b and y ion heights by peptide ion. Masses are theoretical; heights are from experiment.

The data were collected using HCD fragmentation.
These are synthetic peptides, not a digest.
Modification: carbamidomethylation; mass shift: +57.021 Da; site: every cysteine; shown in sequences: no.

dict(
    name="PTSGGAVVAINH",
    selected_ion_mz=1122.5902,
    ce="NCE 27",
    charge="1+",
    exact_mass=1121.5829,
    mz=[156.08,270.12,286.14,383.20,454.24,471.22,553.31,570.29,652.38,669.36,723.41,740.39,780.44,837.46,853.48,924.49,967.52,1025.54],
    intensity=[8,16,4,11,59,24,52,61,10,69,5,100,5,6,83,13,58,5],
    ion=["y1","y2","b3","y3","y4","b6","y5","b7","y6","b8","y7","b9","y8","y9","b10","y10","b11","y11"]
)

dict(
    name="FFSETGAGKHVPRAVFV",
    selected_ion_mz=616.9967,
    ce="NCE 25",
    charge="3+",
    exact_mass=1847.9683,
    mz=[118.09,265.15,295.14,382.18,394.24,462.77,511.22,581.29,590.85,619.36,669.89,688.41,734.41,777.92,787.48,851.46,866.45,924.54],
    intensity=[5,1,16,2,2,3,2,3,2,5,12,12,7,100,4,16,2,5],
    ion=["y1","y2","b2","b3","y7^2","y8^2","b4","b11^2","y11^2","y12^2","y13^2","y6","y14^2","y15^2","y7","y16^2","b16^2","y8"]
)

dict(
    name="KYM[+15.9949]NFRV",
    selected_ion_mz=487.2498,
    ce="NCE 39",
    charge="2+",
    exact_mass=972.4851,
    mz=[118.09,274.19,292.17,341.67,421.26,428.71,535.30,553.24,682.33,845.40],
    intensity=[9,12,15,6,18,3,41,3,100,29],
    ion=["y1","y2","b2","y5^2","y3","b6^2","y4","b4","y5","y6"]
)

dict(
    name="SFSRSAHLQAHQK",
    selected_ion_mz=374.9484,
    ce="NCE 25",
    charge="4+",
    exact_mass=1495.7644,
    mz=[147.11,235.11,275.17,287.83,362.71,387.19,412.23,421.56,431.24,443.73,450.89,470.58,483.27,507.76,510.27,543.28,611.33,636.31,724.41,773.37],
    intensity=[4,4,4,3,9,3,4,100,5,2,1,63,7,3,2,3,7,3,5,1],
    ion=["y1","b2","y2","y7^3","y6^2","b7^2","y3","y11^3","y7^2","b8^2","b12^3","y12^3","y4","b9^2","y9^2","b10^2","y5","b6","y6","b7"]
)

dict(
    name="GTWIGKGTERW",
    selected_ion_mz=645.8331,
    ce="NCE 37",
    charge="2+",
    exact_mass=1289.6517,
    mz=[205.10,345.16,361.20,388.71,417.22,473.76,490.24,543.79,566.80,591.29,648.31,776.40,833.43,946.51,1132.59],
    intensity=[2,10,8,3,6,7,3,2,4,4,37,14,100,32,5],
    ion=["y1","b3","y2","y6^2","y7^2","y8^2","y3","b10^2","y9^2","y4","y5","y6","y7","y8","y9"]
)

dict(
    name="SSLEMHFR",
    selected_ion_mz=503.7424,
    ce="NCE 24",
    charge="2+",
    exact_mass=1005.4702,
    mz=[175.07,175.12,288.16,295.65,322.19,360.17,416.71,459.25,460.23,548.24,590.29,685.30,719.33,832.41,919.45],
    intensity=[22,11,9,5,26,11,90,46,46,4,78,10,100,47,5],
    ion=["b2","y1","b3","y4^2","y2","y5^2","y6^2","y3","y7^2","b5","y4","b6","y5","y6","y7"]
)

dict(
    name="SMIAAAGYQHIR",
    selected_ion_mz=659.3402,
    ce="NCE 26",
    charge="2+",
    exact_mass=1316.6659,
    mz=[175.12,219.08,288.20,332.16,403.20,422.72,425.26,458.24,474.24,493.76,545.28,550.30,553.32,602.30,615.82,716.38,765.36,773.41,844.44,893.42,915.48,986.52,1030.48,1099.60,1143.56],
    intensity=[12,63,9,52,32,7,13,22,20,40,11,65,16,5,5,22,1,96,100,2,92,98,5,25,7],
    ion=["y1","b2","y2","b3","b4","y7^2","y3","y8^2","b5","y9^2","b6","y10^2","y4","b7","y11^2","y5","b8","y6","y7","b9","y8","y9","b10","y10","b11"]
)

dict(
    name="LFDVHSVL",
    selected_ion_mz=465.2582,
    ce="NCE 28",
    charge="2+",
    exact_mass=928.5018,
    mz=[132.10,261.16,350.18,455.26,554.33,669.36,699.35,798.41,816.43],
    intensity=[45,36,17,39,27,100,17,27,95],
    ion=["y1","b2","b6^2","y4","y5","y6","b6","b7","y7"]
)

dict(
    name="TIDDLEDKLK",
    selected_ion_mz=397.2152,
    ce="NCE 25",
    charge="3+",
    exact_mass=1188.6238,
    mz=[147.11,215.14,252.16,260.20,330.17,373.23,388.29,430.74,445.19,488.25,503.32,544.80,632.36,745.45,860.47,975.50],
    intensity=[9,16,3,5,1,19,8,15,5,100,17,21,27,14,5,5],
    ion=["y1","b2","y4^2","y2","b3","y6^2","y3","y7^2","b4","y8^2","y4","y9^2","y5","y6","y7","y8"]
)

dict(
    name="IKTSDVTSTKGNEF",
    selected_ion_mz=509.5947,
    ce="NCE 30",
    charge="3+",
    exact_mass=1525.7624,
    mz=[166.09,242.19,273.15,295.13,322.68,343.23,373.21,391.69,430.27,442.21,545.29,594.29,616.83,644.36,681.35,695.34,707.35,745.41,782.37,832.44,883.42,933.49],
    intensity=[100,22,6,2,8,6,12,3,3,5,49,16,10,48,29,27,3,12,61,4,26,3],
    ion=["y1","b2","b5^2","y2","b6^2","b3","b7^2","y7^2","b4","y8^2","b5","y5","b12^2","b6","b13^2","y6","y13^2","b7","y7","b8","y8","b9"]
)

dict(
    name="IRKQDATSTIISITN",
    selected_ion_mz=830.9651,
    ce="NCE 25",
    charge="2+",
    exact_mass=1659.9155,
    mz=[133.06,234.11,270.19,347.19,434.22,501.27,547.31,557.81,614.36,641.37,657.87,712.41,714.41,764.94,813.46,900.49,1001.54,1114.62,1227.71,1314.74,1427.82],
    intensity=[8,77,8,6,27,9,22,44,50,14,100,6,67,97,23,8,11,33,59,14,22],
    ion=["y1","y2","b2","y3","y4","b9^2","y5","b10^2","b11^2","b5","b12^2","b6","b13^2","b14^2","b7","b8","b9","b10","b11","b12","b13"]
)